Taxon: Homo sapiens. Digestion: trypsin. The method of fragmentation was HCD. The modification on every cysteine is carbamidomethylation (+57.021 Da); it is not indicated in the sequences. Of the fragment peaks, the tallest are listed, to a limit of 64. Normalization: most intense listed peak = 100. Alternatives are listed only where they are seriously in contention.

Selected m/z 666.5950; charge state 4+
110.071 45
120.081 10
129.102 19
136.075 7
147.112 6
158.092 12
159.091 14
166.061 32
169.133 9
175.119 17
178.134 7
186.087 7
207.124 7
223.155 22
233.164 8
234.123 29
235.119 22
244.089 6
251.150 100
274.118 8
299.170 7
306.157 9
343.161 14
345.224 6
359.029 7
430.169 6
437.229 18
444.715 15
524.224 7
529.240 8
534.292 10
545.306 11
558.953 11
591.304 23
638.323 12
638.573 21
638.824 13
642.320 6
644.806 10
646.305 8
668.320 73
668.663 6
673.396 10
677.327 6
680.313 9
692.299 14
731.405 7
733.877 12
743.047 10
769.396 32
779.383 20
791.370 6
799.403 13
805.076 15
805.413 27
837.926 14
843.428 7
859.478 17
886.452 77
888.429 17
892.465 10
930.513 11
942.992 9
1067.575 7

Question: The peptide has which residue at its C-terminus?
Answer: That is arginine (R).

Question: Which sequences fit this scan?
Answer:
1. LHWGGEVIPHAAAQEHAWKEIQR (very strong, 99%)

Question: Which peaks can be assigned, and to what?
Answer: b2 (251.150) | y15++ (886.452) | imm. H (110.071) | y13++ (769.396) | y21+++ M+1 (805.413) | y15+++ (591.304) | internal-PH (235.119) | a2 (223.155) | y22++++ M+1 (638.573) | b7 (779.383) | b3 (437.229) | y6 (859.478) | y1 (175.119) | y21+++ (805.076) | imm. W (159.091) | y14++ (837.926) | internal-GGEV (343.161) | y22++++ M+2 (638.824) | y1-NH3 (158.092) | y12++ (733.877) | y22++++ (638.323) | y4 (545.306) | y14+++ (558.953) | y7 (930.513) | b8 (892.465) | y8++ (534.292) | y20+++ (743.047) | y5 (673.396) | internal-PHA (306.157) | y16++ (942.992) | b6 (680.313) | internal-PH-CO (207.124) | internal-EHAW (524.224) | y8 (1067.575) | internal-WGGE (430.169)